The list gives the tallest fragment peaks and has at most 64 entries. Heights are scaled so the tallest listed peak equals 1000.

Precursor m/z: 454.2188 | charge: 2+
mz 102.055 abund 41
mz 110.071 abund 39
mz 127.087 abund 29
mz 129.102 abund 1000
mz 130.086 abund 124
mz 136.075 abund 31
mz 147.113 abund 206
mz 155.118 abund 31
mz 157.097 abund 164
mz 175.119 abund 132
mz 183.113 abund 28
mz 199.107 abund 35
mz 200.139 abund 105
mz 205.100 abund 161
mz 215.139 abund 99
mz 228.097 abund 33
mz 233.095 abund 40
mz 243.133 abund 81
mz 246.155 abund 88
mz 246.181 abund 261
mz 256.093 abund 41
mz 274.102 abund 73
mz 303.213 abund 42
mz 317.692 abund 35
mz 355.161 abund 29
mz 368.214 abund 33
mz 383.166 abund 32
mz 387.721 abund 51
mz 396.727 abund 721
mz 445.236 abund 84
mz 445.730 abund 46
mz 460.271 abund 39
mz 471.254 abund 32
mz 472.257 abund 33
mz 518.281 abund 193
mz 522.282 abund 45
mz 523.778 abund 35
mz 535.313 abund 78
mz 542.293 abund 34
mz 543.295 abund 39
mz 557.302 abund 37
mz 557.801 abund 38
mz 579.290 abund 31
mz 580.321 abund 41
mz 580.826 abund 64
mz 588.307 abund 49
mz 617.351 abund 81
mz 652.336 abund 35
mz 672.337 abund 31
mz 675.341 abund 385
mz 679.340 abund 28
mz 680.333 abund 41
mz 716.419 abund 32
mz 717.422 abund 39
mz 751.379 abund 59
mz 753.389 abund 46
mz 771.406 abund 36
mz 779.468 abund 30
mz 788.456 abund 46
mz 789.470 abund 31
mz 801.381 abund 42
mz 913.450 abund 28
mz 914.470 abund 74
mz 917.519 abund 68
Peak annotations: y_7 at 675.341, a_2 at 205.100, y_1 at 175.119, y_2 at 246.155, y_6 at 588.307, b_2 at 233.095
Ranked matches: {"TMSGGIDAR": "90%"}
Modified residues: none
Calculated mass: 906.4229 Da
Protein: Transcription termination factor Rho (rho, B2UQ10)
Species: Akkermansia muciniphila
Neutral mass: 906.423 Da

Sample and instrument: The sample is from Akkermansia muciniphila ATCC BAA-835. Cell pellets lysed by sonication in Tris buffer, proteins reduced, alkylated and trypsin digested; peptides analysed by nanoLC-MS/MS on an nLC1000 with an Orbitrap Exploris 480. The sample: strain: MucT (ATCC BAA-835); material: cells; medium: basal medium; treatment: vehicle control; time: 21 h. Proteolytic enzyme: trypsin. Recorded with HCD fragmentation (instrument: Orbitrap Exploris 480).